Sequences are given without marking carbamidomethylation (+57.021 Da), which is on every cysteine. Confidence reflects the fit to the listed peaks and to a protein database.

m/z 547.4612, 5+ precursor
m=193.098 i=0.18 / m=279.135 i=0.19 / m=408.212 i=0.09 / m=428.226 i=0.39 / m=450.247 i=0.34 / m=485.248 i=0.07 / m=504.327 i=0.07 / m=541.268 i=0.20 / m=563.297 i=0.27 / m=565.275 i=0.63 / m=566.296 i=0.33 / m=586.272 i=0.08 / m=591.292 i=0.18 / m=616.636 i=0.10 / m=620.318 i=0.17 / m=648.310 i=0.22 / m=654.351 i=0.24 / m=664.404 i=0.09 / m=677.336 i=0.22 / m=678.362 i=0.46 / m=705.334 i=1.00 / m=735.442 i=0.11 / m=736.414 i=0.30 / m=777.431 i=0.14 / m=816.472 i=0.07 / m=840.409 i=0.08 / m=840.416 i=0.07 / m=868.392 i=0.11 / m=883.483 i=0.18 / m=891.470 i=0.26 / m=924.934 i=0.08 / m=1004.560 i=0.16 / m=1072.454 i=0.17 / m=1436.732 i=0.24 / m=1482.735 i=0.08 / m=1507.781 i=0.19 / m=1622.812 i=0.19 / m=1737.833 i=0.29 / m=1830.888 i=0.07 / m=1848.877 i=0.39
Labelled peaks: 428.226 is b4; 450.247 is y3; 563.297 is a5; 565.275 is y4; 591.292 is b5; 620.318 is a6; 648.310 is b6; 677.336 is a7; 678.362 is y5; 705.334 is b7; 777.431 is y6; 868.392 is b8; 891.470 is y7; 924.934 is y16-NH3²⁺; 1004.560 is y8; 1436.732 is y12; 1507.781 is y13; 1622.812 is y14; 1737.833 is y15; 1848.877 is y16-NH3
Candidate: VRGDYGGYQDDAGTHHLNVLDFQR, probability 0.99
Mods: none
Elemental formula: C118H173N37O39
Mass error: +0.2 ppm
Organism: Enterobacter cloacae
Observed mass: 2732.270 Da
Order not shown by the fragments: V1-D4, G13-H16, F22-R24

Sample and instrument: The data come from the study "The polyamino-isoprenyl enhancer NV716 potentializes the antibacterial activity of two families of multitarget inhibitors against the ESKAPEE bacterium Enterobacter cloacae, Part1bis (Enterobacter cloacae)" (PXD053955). Species of origin: Enterobacter cloacae. The protease here was trypsin. The instrument used was Q Exactive Plus. Where isotope peaks gave a fragment's charge, it was converted to its singly charged m/z.